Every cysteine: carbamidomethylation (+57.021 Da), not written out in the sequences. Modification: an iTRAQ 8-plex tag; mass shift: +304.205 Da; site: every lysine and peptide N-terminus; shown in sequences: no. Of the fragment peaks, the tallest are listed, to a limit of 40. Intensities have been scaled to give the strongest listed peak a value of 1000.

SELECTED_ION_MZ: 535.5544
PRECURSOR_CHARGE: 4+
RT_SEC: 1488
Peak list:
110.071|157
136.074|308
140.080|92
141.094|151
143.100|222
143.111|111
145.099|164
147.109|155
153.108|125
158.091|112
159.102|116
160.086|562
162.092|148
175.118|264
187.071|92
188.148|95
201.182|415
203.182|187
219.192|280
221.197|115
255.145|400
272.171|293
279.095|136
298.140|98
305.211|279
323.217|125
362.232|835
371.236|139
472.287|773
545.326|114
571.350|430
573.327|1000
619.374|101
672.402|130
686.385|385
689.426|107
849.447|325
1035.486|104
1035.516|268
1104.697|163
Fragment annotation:
- immonium Y, 136.074
- y1-NH3, 158.091
- y1, 175.118
- int GE, 187.071
- y2-NH3, 255.145
- y2, 272.171
- int YD, 279.095
- tag ion, 305.211
- b1, 362.232
- y3, 371.236
- y4, 472.287
- a3, 545.326
- y5, 571.350
- b3, 573.327
- int KGE, 619.374
- b4, 672.402
- y6, 686.385
- y7, 849.447
- y9, 1035.516
- b5, 1104.697
First choice: GPNVKGEYDVTVPR [confident]
Elemental formula: C81[13C]14H155N25[15N]2O28; Theoretical neutral mass: 2138.1945 Da; Mass error: -2.8 ppm; Protein match: AHNAK nucleoprotein (Ahnak, E9Q616); Organism: Mus musculus; Observed mass: 2138.188 Da; Order taken from the database: P2-N3, G6-E7

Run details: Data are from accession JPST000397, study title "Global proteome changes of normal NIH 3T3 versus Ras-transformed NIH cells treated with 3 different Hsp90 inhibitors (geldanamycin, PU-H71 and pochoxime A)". Sample origin: Mus musculus. Conditions of this sample: material: cultured fibroblast cells; time: 24 h treatment; medium: DMEM with 10% fetal bovine serum; mixed in run: normal NIH-3T3 and Ras-transformed NIH-3T3 cells treated with vehicle (DMSO), geldanamycin, PU-H71 or pochoxime A. Enzyme: trypsin. The peptides were measured on TripleTOF 5600.